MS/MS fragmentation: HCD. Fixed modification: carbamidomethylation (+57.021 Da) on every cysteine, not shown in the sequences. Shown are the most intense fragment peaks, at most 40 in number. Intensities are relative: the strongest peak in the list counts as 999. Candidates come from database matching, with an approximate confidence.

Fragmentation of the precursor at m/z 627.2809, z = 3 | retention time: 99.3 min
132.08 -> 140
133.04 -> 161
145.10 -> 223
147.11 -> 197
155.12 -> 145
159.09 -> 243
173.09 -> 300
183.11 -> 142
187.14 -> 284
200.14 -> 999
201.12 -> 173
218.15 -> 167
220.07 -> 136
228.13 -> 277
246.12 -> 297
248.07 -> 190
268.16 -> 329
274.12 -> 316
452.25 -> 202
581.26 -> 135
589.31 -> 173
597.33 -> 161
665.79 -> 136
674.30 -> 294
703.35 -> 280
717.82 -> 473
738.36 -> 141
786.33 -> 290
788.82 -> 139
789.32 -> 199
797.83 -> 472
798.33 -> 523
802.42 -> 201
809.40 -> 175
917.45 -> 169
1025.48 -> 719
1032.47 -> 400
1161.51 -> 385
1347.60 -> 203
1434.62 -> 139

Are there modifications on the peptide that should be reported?
No, there is none to report.

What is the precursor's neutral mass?
The m/z less the proton mass (1.00728), all multiplied by 3, is 1878.821 Da.

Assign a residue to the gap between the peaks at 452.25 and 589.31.
The step is 137.06; histidine (H) has residue mass 137.06 and matches it.

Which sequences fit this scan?
- ATICSWEDDVNHSFAK (near certain)

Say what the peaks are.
[(133.04, "immonium C(cam)"), (145.10, "a2"), (147.11, "y1"), (159.09, "immonium W"), (173.09, "b2"), (183.11, "y3++"), (200.14, "y2-H2O"), (201.12, "y2-NH3"), (218.15, "y2"), (220.07, "internal CS-CO"), (248.07, "internal CS"), (268.16, "b3-H2O"), (274.12, "internal IC"), (452.25, "y4"), (581.26, "y10++"), (589.31, "y5"), (665.79, "y11-NH3++"), (674.30, "y11++"), (703.35, "y6"), (717.82, "y12++"), (788.82, "y13-H2O++"), (789.32, "y13-NH3++"), (797.83, "y13++"), (798.33, "y13++ 13C"), (802.42, "y7"), (917.45, "y8"), (1032.47, "y9"), (1161.51, "y10"), (1347.60, "y11"), (1434.62, "y12")]

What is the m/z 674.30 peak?
The peak at m/z 674.30 belongs to y11++, i.e. the last 11 residues (WEDDVNHSFAK), charge 2+.

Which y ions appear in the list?
y1, y2, y3, y4, y5, y6, y7, y8, y9, y10, y11, y12 and y13.